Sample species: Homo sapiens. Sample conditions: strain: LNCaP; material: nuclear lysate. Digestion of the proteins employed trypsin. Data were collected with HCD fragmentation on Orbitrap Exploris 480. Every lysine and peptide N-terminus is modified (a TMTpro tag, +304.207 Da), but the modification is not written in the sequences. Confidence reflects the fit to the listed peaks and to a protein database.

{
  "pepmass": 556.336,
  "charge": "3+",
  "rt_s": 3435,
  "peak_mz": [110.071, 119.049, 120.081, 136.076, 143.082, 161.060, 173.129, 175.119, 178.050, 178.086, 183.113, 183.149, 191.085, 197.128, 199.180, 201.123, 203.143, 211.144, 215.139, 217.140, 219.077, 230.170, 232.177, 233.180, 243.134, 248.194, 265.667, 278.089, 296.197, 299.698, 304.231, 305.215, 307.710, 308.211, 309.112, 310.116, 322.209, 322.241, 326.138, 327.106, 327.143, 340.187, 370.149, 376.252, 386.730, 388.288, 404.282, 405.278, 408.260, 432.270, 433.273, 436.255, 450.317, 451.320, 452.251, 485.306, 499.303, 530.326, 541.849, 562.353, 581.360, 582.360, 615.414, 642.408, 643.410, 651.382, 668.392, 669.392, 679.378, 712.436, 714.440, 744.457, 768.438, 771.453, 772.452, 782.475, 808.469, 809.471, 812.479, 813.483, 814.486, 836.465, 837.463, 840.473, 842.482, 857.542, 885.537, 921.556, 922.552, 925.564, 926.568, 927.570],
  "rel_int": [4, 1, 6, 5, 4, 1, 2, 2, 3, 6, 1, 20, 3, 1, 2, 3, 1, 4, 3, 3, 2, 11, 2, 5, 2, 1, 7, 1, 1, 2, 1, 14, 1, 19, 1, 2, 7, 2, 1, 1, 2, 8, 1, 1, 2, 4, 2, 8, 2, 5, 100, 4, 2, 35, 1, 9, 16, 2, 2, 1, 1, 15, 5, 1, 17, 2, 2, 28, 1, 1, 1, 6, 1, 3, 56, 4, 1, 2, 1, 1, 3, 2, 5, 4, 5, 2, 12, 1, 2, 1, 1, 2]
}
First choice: QPIELLSMK
Confidence: 99%
Mods: only the fixed ones | Elemental formula: C63[13C]14H133N13[15N]4O20S | Backbone bonds with an ion: 8 of 8 | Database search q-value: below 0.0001 | Protein match: Pre-mRNA-splicing factor SPF27 (BCAS2, O75934) | Species: Homo sapiens | Precursor neutral mass: 1665.986 Da
Peaks accounted for:
mz,ion
173.129,int. LS-CO
183.113,int. LS-H2O
183.149,int. PI-CO
201.123,int. LS
211.144,int. PI
215.139,int. IE-CO
243.134,int. IE
305.215,cleaved tag
340.187,int. PIE
405.278,a1
433.273,b1
451.320,y1
530.326,b2
582.360,y2
615.414,a3
643.410,b3
651.382,y3-H2O
669.392,y3
744.457,a4
772.452,b4
782.475,y4
857.542,a5
885.537,b5